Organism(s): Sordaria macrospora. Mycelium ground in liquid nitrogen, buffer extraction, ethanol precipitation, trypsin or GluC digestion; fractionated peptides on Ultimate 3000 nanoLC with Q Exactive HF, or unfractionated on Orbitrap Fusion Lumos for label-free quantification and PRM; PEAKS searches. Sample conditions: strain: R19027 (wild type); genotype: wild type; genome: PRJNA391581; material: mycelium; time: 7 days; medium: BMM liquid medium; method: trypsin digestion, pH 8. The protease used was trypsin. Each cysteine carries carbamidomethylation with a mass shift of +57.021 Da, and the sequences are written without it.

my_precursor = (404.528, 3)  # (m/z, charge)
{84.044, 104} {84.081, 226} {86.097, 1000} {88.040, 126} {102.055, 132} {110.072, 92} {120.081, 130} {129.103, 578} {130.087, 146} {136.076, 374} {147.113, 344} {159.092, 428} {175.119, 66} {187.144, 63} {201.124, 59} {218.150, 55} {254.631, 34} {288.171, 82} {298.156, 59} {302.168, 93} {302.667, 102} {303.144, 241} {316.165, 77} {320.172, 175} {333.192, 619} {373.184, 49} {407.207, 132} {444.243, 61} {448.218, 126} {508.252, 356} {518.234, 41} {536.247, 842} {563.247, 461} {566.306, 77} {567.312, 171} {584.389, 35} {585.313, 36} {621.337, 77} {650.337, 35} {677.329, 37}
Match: YRSELDDWK
Match confidence: almost certain, 99%
Alternative assignments: none in contention
Modified residues: none | Calculated mass: 1210.5619 Da | Intensity explained: 83% | Bond coverage: 7 of 8 | Source protein: MEI5 protein (SMACR_08410, A0A8S8ZLR3) | Taxon: Sordaria macrospora | Observed mass: 1210.562 Da | Order not shown by the fragments: Y1-R2
Fragment assignments: 147.113 (y1); 333.192 (y2); 448.218 (y3); 563.247 (y4); 320.172 (b2); 407.207 (b3); 536.247 (b4); 129.103 (y1-18); 130.087 (y1-17); 316.165 (y2-17); 303.144 (b2-17); 518.234 (b4-18); 508.252 (a4); 373.184 (internal RSE); 84.044 (Imm-E-18); 84.081 (Imm-K-17); 86.097 (Imm-L/I); 88.040 (Imm-D); 102.055 (Imm-E); 136.076 (Imm-Y); 159.092 (Imm-W)